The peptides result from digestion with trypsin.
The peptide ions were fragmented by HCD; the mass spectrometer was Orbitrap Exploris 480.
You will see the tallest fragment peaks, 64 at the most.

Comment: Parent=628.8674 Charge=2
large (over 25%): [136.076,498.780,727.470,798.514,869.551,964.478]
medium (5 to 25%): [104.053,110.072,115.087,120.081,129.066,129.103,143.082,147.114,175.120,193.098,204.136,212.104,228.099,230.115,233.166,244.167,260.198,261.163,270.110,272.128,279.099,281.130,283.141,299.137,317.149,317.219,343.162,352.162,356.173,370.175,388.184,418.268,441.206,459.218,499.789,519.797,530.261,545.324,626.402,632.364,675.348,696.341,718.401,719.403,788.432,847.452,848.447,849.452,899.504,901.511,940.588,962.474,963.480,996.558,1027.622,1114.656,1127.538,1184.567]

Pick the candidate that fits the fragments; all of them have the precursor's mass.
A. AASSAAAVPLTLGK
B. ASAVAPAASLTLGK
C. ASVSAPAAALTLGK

A (AASSAAAVPLTLGK). For the b and y ions, the match counts are 16 for A, 6 for B and 4 for C.

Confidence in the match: 0.99
Labelled peaks:
ion	m/z
a2	115.087
y1-H2O	129.103
b2	143.082
y1	147.114
y2	204.136
b3-H2O	212.104
b3	230.115
b4-H2O	299.137
b4	317.149
y3	317.219
b5-H2O	370.175
b5	388.184
y4	418.268
b6	459.218
b7	530.261
y7	727.470
y8	798.514
y9	869.551
y10	940.588
y11	1027.622
y12	1114.656